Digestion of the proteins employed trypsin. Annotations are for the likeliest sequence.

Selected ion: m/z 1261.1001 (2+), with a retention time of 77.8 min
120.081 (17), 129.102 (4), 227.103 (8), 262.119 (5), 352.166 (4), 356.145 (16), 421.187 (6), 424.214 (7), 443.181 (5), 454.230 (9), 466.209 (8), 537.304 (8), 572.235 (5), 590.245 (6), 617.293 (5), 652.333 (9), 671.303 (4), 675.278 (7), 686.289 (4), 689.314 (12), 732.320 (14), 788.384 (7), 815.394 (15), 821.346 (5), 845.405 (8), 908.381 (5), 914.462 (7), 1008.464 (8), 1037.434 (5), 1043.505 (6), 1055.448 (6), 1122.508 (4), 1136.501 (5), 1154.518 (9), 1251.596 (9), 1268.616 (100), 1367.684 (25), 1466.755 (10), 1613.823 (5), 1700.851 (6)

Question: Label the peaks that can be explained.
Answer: {"y4": 537.30, "y5 +D": 652.33, "y6 +Y": 815.39, "y7 +V": 914.46, "y8 +E": 1043.51, "y10 +PQ": 1268.62, "y11 +V": 1367.68, "y12 +V": 1466.76, "y13 +F": 1613.82, "y14 +S": 1700.85, "b3 +FGF": 352.17, "b4 +N": 466.21, "b7 +PEE": 821.35, "b8 +S": 908.38, "b9 +F": 1055.45, "b10 +V": 1154.52, "y1-H2O": 129.10, "y10-NH3": 1251.60, "b6-NH3": 675.28, "b9-H2O": 1037.43, "b10-H2O": 1136.50, "internal PE": 227.10, "internal FN": 262.12, "internal PEE": 356.15, "internal PEES": 443.18, "internal VPQE": 454.23, "internal PEESF": 590.25, "internal PQEVY": 617.29, "internal PEESFV": 689.31, "internal PQEVYD": 732.32, "F immonium": 120.08}

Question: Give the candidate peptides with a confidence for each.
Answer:
1) FGFNPEESFVVPQEVYDLYNK (confidence 99%)